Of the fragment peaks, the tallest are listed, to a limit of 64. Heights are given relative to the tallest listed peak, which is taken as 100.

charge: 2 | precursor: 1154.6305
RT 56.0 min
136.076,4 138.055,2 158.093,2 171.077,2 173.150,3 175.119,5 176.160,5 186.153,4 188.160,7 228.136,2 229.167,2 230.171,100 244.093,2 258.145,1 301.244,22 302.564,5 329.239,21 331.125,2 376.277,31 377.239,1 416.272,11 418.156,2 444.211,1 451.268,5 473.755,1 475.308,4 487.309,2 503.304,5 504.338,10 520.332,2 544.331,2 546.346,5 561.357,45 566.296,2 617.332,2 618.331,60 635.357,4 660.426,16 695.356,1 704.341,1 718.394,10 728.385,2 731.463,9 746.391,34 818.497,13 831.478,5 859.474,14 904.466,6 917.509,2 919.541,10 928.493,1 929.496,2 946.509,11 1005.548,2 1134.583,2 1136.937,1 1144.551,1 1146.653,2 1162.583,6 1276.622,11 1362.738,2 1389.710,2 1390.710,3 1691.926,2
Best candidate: [TMT6plex]-VSSDQLSSENLTSAVGQK[TMT6plex]
Confidence: 0.99
Next best: none close
Modifications: a TMT 6/10/11-plex tag on the N-terminus and a TMT 6/10/11-plex tag on K18; Theoretical neutral mass: 2307.2324 Da; Error: +6.1 ppm; Explained intensity: 85%; Bonds covered: 16 of 17; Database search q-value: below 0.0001; Source protein: von Willebrand factor A domain-containing protein 8 (Vwa8, Q8CC88); Organism: Mus musculus; Measured neutral mass: 2307.246 Da; Order not fixed by the main ion series: S8-E9
Peak annotations:
- int NL, 228.136
- intact tag, 230.171
- int DQ, 244.093
- int SAV, 258.145
- a1, 301.244
- b1, 329.239
- int SDQ, 331.125
- y1, 376.277
- b2, 416.272
- int SSDQ, 418.156
- int SDQL, 444.211
- a3, 475.308
- y2-NH3, 487.309
- b3, 503.304
- y2, 504.338
- y3-NH3, 544.331
- y3, 561.357
- b4, 618.331
- y4, 660.426
- a5, 718.394
- b5-H2O, 728.385
- y5, 731.463
- b5, 746.391
- y6, 818.497
- a6, 831.478
- b6, 859.474
- y7, 919.541
- b7-H2O, 928.493
- b7, 946.509
- a9, 1134.583
- b9, 1162.583
- b10, 1276.622
- y11, 1362.738
- b11, 1389.710
- b11+i, 1390.710

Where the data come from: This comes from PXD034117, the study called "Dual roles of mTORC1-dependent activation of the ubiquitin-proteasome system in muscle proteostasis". Biological source: Mus musculus. The peptides come from proteins digested with trypsin. The mass spectrometer was Q Exactive HF.